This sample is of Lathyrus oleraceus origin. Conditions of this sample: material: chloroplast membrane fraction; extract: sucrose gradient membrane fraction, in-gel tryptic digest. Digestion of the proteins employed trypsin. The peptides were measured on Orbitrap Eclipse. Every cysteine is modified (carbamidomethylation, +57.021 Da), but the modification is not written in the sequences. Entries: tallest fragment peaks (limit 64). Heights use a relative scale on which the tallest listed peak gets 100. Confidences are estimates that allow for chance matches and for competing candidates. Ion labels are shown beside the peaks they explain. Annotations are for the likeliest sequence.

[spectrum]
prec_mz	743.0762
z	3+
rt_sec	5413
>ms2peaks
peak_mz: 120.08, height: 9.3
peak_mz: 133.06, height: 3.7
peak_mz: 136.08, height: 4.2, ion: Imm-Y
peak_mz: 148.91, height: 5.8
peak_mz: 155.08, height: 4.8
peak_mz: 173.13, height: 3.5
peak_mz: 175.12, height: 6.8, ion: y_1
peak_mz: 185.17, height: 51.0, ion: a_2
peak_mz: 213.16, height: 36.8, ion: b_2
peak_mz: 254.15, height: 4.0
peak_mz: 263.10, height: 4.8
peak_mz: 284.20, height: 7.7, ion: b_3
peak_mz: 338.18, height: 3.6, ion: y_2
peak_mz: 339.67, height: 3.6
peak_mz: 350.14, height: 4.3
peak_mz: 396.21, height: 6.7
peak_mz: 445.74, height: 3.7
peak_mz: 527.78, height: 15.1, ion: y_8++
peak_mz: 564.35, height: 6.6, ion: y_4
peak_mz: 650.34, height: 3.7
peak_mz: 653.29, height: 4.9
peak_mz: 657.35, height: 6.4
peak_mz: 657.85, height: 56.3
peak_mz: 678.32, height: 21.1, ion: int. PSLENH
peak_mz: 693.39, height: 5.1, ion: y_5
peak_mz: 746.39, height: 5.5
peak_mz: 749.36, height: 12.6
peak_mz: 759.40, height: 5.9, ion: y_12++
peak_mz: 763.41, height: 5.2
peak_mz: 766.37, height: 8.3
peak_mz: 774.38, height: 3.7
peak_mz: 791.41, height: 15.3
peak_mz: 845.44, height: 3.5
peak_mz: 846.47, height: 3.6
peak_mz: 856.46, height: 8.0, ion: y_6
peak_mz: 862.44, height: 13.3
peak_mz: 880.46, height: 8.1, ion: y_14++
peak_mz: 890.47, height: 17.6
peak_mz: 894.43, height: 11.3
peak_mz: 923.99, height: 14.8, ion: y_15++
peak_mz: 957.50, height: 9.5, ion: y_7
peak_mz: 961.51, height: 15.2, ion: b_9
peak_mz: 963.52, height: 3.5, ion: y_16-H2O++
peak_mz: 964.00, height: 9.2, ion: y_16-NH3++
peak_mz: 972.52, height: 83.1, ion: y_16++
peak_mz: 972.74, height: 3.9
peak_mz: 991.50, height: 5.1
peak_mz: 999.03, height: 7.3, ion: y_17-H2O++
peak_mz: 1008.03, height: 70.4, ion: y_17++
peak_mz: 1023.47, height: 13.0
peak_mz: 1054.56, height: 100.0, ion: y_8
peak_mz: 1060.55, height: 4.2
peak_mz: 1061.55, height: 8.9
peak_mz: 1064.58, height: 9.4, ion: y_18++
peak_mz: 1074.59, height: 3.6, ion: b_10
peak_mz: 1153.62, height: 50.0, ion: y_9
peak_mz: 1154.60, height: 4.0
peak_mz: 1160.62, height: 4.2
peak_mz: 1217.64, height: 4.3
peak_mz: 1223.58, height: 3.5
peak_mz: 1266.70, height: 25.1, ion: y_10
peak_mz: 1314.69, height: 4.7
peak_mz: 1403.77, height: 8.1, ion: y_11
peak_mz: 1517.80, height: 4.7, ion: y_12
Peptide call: VLAPSLENHIVPTYELLYR (prob. 0.99)
Modifications: none
Calculated mass: 2226.2049 Da
Matched intensity: 68%
Bond coverage: 16 of 18
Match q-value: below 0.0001
Protein: mTERF protein (KIW84_030751, A0A9D4XPB4)
Position in protein: 168-186
Protein's organism: Pisum sativum
Neutral mass: 2226.207 Da
Order not shown by the fragments: L6-E7